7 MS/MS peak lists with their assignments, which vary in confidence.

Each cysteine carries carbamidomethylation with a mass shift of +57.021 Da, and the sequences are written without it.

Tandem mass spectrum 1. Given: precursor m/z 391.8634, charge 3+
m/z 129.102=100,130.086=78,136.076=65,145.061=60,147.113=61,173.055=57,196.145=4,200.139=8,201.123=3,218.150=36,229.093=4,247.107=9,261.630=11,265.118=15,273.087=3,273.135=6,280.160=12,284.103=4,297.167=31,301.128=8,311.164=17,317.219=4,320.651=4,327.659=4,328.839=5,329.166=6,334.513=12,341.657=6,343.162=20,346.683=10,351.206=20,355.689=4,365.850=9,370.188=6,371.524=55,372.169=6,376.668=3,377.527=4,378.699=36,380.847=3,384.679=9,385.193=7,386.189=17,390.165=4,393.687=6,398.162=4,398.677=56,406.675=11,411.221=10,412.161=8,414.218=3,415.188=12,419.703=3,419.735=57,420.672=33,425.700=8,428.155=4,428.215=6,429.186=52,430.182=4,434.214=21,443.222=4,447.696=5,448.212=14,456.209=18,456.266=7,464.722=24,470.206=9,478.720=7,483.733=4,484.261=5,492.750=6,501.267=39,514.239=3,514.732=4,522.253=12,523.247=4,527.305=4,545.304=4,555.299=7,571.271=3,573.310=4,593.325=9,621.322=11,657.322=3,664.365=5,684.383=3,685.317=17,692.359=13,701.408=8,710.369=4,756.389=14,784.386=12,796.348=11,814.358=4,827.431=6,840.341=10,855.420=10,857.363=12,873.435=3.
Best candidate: (+43.01)-EYHRNNVAK (fairly confident)
Formula: C49H76N18O16; Share of listed intensity explained: 56%
Marked peaks:
ion	m/z
y1-H2O	129.102
y1-NH3	130.086
Y immonium	136.076
a1	145.061
y1	147.113
b1	173.055
y2-H2O	200.139
y2-NH3	201.123
y2	218.150
int NN	229.093
int YH-CO	273.135
y7 3+	280.160
int YH	301.128
y3	317.219
y8 3+	334.513
y6 2+	351.206
b5 2+	372.169
int RNN	385.193
p-NH3 3+	386.189
y7-NH3 2+	411.221
y7 2+	419.735
b6-NH3 2+	420.672
b6 2+	429.186
b7-NH3 2+	470.206
b7 2+	478.720
int RNNV	484.261
y8-NH3 2+	492.750
y8 2+	501.267
b8 2+	514.239
int HRNN	522.253
y5	545.304
int YHRN	571.271
y6-NH3	684.383
y6	701.408
b6-NH3	840.341
b6	857.363

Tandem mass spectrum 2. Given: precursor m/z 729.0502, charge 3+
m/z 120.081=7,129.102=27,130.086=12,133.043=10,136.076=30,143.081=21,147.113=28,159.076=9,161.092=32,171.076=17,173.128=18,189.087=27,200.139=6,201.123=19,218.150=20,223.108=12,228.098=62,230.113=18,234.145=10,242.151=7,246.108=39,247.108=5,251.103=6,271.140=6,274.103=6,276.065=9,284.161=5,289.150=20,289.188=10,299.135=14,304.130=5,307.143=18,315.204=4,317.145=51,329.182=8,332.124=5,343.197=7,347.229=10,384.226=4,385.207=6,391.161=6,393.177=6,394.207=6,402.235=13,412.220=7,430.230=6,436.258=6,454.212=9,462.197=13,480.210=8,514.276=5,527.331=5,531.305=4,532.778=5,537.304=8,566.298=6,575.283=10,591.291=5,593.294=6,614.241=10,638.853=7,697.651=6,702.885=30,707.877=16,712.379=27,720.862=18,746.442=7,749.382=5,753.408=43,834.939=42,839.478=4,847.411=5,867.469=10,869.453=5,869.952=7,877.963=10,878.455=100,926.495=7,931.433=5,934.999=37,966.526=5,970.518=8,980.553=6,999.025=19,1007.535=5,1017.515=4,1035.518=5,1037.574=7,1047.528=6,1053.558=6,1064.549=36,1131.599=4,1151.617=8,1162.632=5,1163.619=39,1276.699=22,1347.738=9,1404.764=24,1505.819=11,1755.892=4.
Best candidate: STGALSYTGAIVGARQN(+0.98)TFAAK (fairly confident) / STGALSYTGAIVGARQ(+0.98)NTFAAK (doubtful)
These differ only in where the modification sits.
Formula: C95H153N27O32; Share of listed intensity explained: 72%
Marked peaks for the first candidate:
ion	m/z
F immonium	120.081
y1-H2O	129.102
y1-NH3	130.086
Y immonium	136.076
int AA	143.081
y1	147.113
int TG	159.076
a2	161.092
b2-H2O	171.076
b2	189.087
y2-H2O	200.139
y2-NH3	201.123
y2	218.150
int SY-CO	223.108
b3-H2O	228.098
int TGA	230.113
int GAL	242.151
b3	246.108
int SY	251.103
a4	289.150
y3	289.188
b4-H2O	299.135
b4	317.145
int GALS	329.182
int TGAL	343.197
int YTGA	393.177
a5	402.235
b5-H2O	412.220
b5	430.230
y4	436.258
y10 2+	532.778
y5	537.304
y12 2+	638.853
y14 2+	702.885
y15 2+	753.408
y16 2+	834.939
y17-H2O 2+	869.453
y17-H2O 2+ isotope	869.952
y17 2+	878.455
y18 2+	934.999
y19 2+	970.518
y20 2+	999.025
y9	1007.535
y10-NH3	1047.528
y10	1064.549
y11	1163.619
y12	1276.699
y13	1347.738
y14	1404.764
y15	1505.819
y17	1755.892

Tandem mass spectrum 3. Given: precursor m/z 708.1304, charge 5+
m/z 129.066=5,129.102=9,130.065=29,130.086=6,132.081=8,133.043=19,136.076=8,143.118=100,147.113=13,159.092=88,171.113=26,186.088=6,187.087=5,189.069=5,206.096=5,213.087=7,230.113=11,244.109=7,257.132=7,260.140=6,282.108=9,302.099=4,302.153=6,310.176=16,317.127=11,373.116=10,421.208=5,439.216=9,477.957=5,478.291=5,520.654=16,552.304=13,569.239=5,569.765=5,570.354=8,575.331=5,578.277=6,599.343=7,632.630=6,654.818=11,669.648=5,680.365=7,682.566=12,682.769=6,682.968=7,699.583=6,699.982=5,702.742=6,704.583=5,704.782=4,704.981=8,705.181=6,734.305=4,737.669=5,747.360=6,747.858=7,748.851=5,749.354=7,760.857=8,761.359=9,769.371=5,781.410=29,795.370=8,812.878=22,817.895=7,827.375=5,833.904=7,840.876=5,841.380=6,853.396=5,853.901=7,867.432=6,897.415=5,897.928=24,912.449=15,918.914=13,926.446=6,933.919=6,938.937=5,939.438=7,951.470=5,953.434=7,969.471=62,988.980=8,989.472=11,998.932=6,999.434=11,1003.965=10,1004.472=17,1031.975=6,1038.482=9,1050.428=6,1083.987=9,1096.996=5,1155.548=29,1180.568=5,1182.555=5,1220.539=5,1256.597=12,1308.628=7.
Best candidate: GIMGQPTCHTHPHLVQPDCLTWGMTQLEYK with an M+1 precursor (fairly confident)
Formula: C154H235N43O45S4; Share of listed intensity explained: 58%
Marked peaks:
ion	m/z
y1-H2O	129.102
y1-NH3	130.086
C(cam) immonium	133.043
Y immonium	136.076
a2	143.118
y1	147.113
W immonium	159.092
b2	171.113
int GQ	186.088
int MG	189.069
int PD	213.087
int TQ	230.113
int WG	244.109
b3	302.153
y2	310.176
int MGQ	317.127
int PDC	373.116
y3-H2O	421.208
y3	439.216
y4	552.304
y9-NH3 2+	569.765
int PHLVQ	575.331
y9 2+	578.277
b18 3+	669.648
y5	680.365
int PTCHTH	734.305
y6	781.410
b15 2+	833.904
b16 2+	897.928
y7	912.449
y8-H2O	951.470
y8	969.471
b18 2+	1003.965
b18 2+ isotope	1004.472
b19 2+	1083.987
y9	1155.548
b11	1220.539
y10	1256.597

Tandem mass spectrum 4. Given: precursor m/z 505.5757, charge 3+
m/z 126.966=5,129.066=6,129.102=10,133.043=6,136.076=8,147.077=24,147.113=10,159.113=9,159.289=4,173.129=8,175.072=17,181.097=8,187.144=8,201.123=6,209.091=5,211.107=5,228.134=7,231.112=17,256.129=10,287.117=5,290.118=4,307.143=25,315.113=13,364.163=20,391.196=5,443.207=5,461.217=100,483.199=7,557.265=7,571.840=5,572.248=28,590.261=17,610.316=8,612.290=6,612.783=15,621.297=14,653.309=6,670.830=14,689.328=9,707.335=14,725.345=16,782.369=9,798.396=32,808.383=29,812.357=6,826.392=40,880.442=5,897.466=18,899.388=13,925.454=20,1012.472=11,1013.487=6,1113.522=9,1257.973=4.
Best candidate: no confident match

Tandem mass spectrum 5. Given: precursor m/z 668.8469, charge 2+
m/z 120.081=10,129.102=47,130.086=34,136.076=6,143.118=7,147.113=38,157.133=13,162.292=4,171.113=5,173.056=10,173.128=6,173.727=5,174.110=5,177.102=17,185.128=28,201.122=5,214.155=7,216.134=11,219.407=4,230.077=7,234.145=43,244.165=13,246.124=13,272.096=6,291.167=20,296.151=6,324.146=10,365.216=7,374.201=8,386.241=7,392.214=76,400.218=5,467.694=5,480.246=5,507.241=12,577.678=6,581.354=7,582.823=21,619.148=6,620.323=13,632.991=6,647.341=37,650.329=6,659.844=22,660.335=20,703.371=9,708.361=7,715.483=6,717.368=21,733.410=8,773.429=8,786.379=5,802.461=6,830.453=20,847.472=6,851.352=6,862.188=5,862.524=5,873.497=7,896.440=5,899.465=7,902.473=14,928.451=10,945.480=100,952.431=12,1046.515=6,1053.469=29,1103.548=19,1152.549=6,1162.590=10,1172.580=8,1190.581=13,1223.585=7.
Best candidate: (+43.01)-EGARFIIDTGSK (fairly confident)
Formula: C57H93N17O20; Share of listed intensity explained: 60%
Marked peaks:
ion	m/z
F immonium	120.081
y1-H2O	129.102
y1-NH3	130.086
y1	147.113
b1	173.056
y2-H2O	216.134
b2	230.077
y2	234.145
y3	291.167
y4-H2O	374.201
y4	392.214
y5	507.241
y11 2+	582.823
y6	620.323
p-H2O 2+	659.844
p-NH3 2+	660.335
b6	717.368
y7	733.410
a7	802.461
b7	830.453
b8-NH3	928.451
b8	945.480
b10	1103.548
a11	1162.590
b11-H2O	1172.580
b11	1190.581

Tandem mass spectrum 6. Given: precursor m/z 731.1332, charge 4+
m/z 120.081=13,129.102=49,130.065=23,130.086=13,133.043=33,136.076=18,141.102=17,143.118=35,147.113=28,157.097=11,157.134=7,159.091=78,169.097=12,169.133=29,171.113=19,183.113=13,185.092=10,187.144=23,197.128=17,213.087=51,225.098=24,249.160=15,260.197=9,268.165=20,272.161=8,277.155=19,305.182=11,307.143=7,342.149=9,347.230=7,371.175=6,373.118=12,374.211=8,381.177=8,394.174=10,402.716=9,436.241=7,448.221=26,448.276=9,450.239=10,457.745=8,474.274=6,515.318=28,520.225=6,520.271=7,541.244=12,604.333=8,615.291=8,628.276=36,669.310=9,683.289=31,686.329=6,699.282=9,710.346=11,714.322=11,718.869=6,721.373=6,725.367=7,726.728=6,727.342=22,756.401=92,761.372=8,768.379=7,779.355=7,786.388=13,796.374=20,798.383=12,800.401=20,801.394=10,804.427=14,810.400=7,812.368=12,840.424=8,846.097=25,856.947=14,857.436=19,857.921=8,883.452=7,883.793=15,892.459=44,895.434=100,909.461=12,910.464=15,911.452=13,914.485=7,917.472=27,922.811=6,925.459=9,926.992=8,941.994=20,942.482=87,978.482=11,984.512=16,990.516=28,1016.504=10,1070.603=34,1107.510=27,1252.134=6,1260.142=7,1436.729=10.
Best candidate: (+43.01)-LSLRNEWPVAIYNDHPFHQLTTVK (leaning)
Marked peaks:
ion	m/z
F immonium	120.081
a1	129.102
y1-NH3	130.086
Y immonium	136.076
y1	147.113
b1	157.097
W immonium	159.091
int PVA	268.165
y3	347.230
y4	448.276
b8 2+	520.271
y10 2+	604.333
y12 2+	718.869
b6	756.401
y13 2+	800.401
y14 2+	856.947
y15-H2O 2+	883.452
y15 2+	892.459
a7	914.485
b7-NH3	925.459
y16 2+	941.994
b7	942.482
y17 2+	990.516
y9	1070.603
y12	1436.729

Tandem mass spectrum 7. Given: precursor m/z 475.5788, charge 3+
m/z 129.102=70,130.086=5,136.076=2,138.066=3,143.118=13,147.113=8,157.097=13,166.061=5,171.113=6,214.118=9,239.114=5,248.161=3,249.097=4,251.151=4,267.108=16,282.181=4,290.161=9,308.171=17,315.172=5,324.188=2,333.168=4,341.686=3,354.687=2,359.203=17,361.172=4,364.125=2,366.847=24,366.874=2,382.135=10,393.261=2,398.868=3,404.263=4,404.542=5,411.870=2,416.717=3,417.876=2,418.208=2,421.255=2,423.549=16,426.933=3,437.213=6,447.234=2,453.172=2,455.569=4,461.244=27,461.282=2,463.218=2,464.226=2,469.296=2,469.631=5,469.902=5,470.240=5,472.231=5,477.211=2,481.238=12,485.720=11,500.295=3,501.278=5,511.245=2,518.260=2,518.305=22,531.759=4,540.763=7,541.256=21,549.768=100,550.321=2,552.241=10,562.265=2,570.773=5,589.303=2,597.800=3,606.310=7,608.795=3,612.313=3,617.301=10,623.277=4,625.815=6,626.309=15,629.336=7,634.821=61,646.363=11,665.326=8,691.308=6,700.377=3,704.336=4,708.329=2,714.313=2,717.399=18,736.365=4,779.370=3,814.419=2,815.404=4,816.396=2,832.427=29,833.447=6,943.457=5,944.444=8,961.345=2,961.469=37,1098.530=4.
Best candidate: (+43.01)-LGIHEDAQNRTK (fairly confident)
Formula: C58H97N21O21; Share of listed intensity explained: 78%
Marked peaks:
ion	m/z
a1	129.102
y1-NH3	130.086
int GI-CO	143.118
y1	147.113
b1	157.097
int GI	171.113
b2	214.118
int HE-CO	239.114
y2	248.161
int HE-H2O	249.097
int IH	251.151
int HE	267.108
int GIH	308.171
y5-NH3 2+	315.172
y6 2+	359.203
int HED-H2O	364.125
y9 3+	366.847
int HED	382.135
y3	404.263
y10 3+	404.542
y7 2+	416.717
y11 3+	423.549
int GIHE	437.213
int HEDA	453.172
p-NH3 3+	469.902
p-NH3 3+ isotope	470.240
y8-H2O 2+	472.231
y8 2+	481.238
y4-H2O	500.295
y4-NH3	501.278
y4	518.305
y9-H2O 2+	540.763
y9-NH3 2+	541.256
y9 2+	549.768
y10-NH3 2+	597.800
y10 2+	606.310
y11-H2O 2+	625.815
y11-NH3 2+	626.309
y5-NH3	629.336
y11 2+	634.821
y5	646.363
y6-NH3	700.377
b6	708.329
y6	717.399
b7	779.370
y7-H2O	814.419
y7-NH3	815.404
y7	832.427
y8-H2O	943.457
y8-NH3	944.444
y8	961.469
y9	1098.530

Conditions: Organism of origin: Trichoplusia ni. Experimental condition: strain: High Five cells; material: purified recombinant human UBR4/KCMF1/CALM1 complex with copurified insect proteins; extract: HisTrap affinity and size-exclusion purification. For digestion, trypsin was used. Precursors were fragmented using HCD; instrument: Orbitrap Exploris 480.